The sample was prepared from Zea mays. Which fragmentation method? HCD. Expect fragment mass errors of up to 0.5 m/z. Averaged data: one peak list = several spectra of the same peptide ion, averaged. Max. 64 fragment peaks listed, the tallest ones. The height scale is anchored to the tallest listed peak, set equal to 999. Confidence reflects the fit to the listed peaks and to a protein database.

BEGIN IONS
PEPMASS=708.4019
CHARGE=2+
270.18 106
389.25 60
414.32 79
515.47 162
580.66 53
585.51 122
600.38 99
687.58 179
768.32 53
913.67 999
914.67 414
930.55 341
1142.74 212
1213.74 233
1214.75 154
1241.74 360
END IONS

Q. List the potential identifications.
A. RGSSDNITVVIVR
Conf.: 0.99

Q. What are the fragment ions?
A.
| m/z | ion |
|---|---|
| 585.51 | y5 |
| 913.67 | y8 |
| 930.55 | b9 |
| 1142.74 | b11 |
| 1241.74 | b12 |
| 600.38 | b6-NH3 |
| 1213.74 | a12 |
| 914.67 | y8 iso1 |